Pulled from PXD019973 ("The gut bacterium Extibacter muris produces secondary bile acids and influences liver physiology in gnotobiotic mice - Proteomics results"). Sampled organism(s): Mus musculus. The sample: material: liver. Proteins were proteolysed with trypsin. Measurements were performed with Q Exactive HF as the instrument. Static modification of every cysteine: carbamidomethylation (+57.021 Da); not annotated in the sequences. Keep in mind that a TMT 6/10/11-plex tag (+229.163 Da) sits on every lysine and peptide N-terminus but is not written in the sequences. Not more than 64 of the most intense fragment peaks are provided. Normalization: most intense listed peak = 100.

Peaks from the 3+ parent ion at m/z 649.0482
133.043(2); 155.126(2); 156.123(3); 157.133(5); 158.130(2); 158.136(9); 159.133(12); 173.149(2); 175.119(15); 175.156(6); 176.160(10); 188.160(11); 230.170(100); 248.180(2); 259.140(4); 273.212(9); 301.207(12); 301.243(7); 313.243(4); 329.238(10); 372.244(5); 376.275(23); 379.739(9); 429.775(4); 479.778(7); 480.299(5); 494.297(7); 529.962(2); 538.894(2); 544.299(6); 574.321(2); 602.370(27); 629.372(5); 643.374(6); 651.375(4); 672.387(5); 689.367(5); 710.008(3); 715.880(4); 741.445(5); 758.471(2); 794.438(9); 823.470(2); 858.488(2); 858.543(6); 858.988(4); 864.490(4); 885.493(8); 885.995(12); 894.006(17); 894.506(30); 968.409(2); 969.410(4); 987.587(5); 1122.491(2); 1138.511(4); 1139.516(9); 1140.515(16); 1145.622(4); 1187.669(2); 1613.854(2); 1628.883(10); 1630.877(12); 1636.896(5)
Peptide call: AAKEEAERPEK, probability 99%
Calculated mass: 1944.1249 Da
Cleavages seen: 7 of 10
Source protein: Glucosidase 2 subunit beta (Prkcsh, O08795)
Assignments: whole tag = 230.17 | y3 = 602.37 | y1 = 376.28 | b1 = 301.21 | y4 2+ = 379.74 | a1 = 273.21 | b5 2+ = 494.30 | y6 2+ = 479.78 | b4 = 858.54 | p-NH3 3+ = 643.37 | y7 2+ = 544.30 | b2 = 372.24 | b8 2+ = 672.39 | y4-NH3 = 741.45 | b5 = 987.59 | b4 2+ = 429.78 | b7 = 1187.67 | y4 = 758.47